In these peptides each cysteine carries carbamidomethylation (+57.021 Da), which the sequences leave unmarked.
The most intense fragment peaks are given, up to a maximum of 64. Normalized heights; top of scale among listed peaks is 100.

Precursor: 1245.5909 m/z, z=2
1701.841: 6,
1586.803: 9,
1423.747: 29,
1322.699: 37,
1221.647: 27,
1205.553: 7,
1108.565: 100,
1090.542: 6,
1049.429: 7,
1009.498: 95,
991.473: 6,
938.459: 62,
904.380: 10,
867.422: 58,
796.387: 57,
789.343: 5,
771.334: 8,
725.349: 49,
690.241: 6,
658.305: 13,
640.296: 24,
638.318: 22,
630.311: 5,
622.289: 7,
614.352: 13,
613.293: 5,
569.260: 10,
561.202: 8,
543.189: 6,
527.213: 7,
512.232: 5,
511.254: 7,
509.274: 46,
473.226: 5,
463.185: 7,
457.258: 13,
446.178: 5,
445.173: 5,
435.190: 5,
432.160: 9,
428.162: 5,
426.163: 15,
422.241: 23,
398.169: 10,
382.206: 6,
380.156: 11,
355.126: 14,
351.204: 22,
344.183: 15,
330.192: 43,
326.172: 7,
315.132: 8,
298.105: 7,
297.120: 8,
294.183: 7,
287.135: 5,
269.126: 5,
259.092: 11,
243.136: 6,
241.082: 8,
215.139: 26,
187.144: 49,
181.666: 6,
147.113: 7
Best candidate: TLEEGGAMDYTTIVAAAASESAGFK
Certainty: 99%
Mods: none
Calculated monoisotopic mass: 2489.1632 Da
Cleavages seen: 21 of 24
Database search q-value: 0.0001
Protein: ATP synthase subunit alpha (atpA, P9WPU7)
Residues: 222-246
Taxon: Mycobacterium tuberculosis
Neutral mass: 2489.167 Da
Residues whose order the peaks leave open: T1-L2, G5-A7
Ion assignments:
ion	m/z
y1	147.11
a2	187.14
b2	215.14
internal-EE-H2O	241.08
internal-LE	243.14
internal-EE	259.09
y2	294.18
internal-EGGA	315.13
b3-H2O	326.17
b3	344.18
y3	351.20
y4	422.24
b4	473.23
y5	509.27
b5-H2O	512.23
b6-H2O	569.26
a7	630.31
y6	638.32
b7-H2O	640.30
b7	658.31
y7	725.35
b8-H2O	771.33
b8	789.34
y8	796.39
y9	867.42
b9	904.38
y10	938.46
y11	1009.50
b10-H2O	1049.43
y12	1108.57
y13	1221.65
y14	1322.70
y15	1423.75
y16	1586.80
y17	1701.84

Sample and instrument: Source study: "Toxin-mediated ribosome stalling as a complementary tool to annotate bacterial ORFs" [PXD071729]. Sample: Mycobacterium tuberculosis H37Rv. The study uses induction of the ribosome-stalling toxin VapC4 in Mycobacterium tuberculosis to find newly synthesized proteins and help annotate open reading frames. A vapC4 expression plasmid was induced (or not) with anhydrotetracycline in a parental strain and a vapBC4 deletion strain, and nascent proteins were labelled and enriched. For digestion, trypsin was used. Spectra from Orbitrap Eclipse.